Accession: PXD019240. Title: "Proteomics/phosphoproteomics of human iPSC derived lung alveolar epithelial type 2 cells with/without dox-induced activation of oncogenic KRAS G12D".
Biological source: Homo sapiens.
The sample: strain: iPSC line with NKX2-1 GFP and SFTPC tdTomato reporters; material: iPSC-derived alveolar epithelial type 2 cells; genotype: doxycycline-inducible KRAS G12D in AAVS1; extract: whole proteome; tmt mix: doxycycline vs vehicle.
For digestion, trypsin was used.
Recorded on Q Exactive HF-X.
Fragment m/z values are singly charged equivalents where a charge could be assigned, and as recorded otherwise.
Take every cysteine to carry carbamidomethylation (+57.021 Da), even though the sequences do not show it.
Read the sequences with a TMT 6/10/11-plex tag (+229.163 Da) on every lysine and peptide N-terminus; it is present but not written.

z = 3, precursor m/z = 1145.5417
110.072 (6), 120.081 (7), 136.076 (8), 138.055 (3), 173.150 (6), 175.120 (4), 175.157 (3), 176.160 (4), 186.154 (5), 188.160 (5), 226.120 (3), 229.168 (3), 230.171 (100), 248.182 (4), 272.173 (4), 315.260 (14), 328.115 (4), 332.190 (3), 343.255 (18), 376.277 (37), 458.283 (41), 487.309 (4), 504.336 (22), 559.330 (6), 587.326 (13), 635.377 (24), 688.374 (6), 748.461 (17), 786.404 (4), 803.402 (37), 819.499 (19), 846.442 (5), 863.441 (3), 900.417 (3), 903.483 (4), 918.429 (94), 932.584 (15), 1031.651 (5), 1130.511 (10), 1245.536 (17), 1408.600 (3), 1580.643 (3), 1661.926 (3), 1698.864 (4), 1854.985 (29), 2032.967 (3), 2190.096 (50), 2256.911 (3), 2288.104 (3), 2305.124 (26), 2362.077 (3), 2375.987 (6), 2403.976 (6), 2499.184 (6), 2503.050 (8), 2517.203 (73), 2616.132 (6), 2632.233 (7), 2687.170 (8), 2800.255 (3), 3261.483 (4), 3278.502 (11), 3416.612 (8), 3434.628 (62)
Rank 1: LDETDDPDDYGDRESGCSFVLALMQK - 99%
PTMs: only the fixed ones | Chemical formula: C140[13C]8H230N34[15N]2O53S2 | Precursor error: -0.8 ppm | Matched intensity: 89% | Cleavages seen: 18 of 25 | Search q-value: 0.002 | Species: Homo sapiens | Observed mass: 3433.603 Da | Order not fixed by the main ion series: P7-D8, G11-D12, R13-S18
Marked peaks: 120.081 Imm-F, 136.076 Imm-Y, 230.171 intact tag, 315.260 a1, 328.115 internal DDP, 343.255 b1, 376.277 y1, 458.283 b2, 487.309 y2-NH3, 504.336 y2, 559.330 a3, 587.326 b3, 635.377 y3, 688.374 b4, 748.461 y4, 803.402 b5, 819.499 y5, 900.417 b6-H2O, 918.429 b6, 932.584 y6, 1031.651 y7, 1130.511 b8, 1245.536 b9, 1408.600 b10, 1580.643 b12, 1854.985 y14, 2190.096 y17, 2256.911 b18, 2288.104 y18-NH3, 2305.124 y18, 2375.987 a19, 2403.976 b19, 2499.184 y20-H2O, 2503.050 b20, 2517.203 y20, 2616.132 b21, 2632.233 y21, 2687.170 b22, 2800.255 b23, 3434.628 precursor